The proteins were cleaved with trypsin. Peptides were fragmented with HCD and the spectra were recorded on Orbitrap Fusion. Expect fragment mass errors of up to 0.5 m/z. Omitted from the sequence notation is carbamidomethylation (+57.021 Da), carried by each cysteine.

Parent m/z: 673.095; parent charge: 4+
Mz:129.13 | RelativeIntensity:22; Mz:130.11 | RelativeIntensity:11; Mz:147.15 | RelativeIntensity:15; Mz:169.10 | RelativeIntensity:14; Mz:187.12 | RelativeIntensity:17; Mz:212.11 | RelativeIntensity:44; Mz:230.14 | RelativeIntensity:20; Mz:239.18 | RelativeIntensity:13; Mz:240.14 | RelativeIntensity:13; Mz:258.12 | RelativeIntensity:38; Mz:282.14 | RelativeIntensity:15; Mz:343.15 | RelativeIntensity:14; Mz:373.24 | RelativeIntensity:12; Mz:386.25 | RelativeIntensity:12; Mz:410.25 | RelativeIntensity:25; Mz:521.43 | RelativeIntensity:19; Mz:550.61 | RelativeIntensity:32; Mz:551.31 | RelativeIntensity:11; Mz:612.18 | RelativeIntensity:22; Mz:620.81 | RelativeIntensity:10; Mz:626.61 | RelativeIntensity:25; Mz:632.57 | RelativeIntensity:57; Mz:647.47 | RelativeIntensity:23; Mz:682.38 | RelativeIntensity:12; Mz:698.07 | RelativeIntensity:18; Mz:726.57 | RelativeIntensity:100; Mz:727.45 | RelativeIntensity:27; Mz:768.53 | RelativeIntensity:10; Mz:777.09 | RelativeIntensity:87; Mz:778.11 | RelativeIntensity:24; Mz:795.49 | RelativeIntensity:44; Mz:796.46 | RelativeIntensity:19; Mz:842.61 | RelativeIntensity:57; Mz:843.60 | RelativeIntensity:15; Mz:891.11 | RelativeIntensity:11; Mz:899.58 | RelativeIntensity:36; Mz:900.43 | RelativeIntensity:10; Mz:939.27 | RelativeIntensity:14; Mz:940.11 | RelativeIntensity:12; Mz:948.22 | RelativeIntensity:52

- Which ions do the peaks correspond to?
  {"y1 +K": 147.15, "y12^2": 647.47, "y13^2 +T": 698.07, "y14^2 +G": 726.57, "y15^2 +T": 777.09, "y16^2 +M": 842.61, "y17^2 +N": 899.58, "y18^2 +P": 948.22, "y18^3": 632.57, "b2 +AW": 258.12, "b3 +Q": 386.25, "b6 +KPA": 682.38, "b7 +I": 795.49, "y1-H2O": 129.13, "b2-H2O": 240.14, "a2": 230.14, "b7 13C": 796.46}

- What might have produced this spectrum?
  AWQKPAIPNMTGTAMAYRPSGALEK
Probability correct: 99%

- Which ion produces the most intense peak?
  The ion y14^2 accounts for m/z 726.57: the last 14 residues (GTAMAYRPSGALEK), charge 2+.

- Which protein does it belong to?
  NADH dehydrogenase (NS319_17995, A0A147IQ43, Sphingomonas sanguinis), residues 88 to 112; it is shared, with other genes numbering 2.

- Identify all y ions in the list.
  y1, y12, y13, y14, y15, y16, y17 and y18.